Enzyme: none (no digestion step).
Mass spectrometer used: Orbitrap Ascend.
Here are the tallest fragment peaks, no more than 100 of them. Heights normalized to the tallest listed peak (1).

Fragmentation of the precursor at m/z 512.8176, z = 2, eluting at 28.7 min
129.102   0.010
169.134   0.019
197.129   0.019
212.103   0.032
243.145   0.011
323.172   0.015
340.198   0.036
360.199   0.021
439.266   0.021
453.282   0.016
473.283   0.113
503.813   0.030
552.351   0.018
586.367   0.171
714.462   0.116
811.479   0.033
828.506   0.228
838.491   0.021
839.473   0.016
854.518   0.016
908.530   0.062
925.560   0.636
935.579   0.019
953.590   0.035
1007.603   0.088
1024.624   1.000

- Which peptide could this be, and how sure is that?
  VPNKIINRA
ID confidence: 0.99
Lower-ranked matches: -

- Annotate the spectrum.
  - 169.134: a2
- 197.129: b2
- 212.103: int. PN
- 243.145: int. NK
- 340.198: int. PNK
- 360.199: y3
- 439.266: b4
- 453.282: int. PNKI
- 473.283: y4
- 503.813: precursor-H2O(2+)
- 552.351: b5
- 586.367: y5
- 714.462: y6
- 811.479: y7-NH3
- 828.506: y7
- 908.530: y8-NH3
- 925.560: y8
- 935.579: b8
- 1024.624: precursor

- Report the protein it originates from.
  Gamma-interferon-inducible protein 16 (IFI16, Q16666), residues 290 to 298.

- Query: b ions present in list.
  b2, b4, b5 and b8.

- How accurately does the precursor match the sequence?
  The deviation from the calculated m/z of 512.8167 is +1.7 ppm.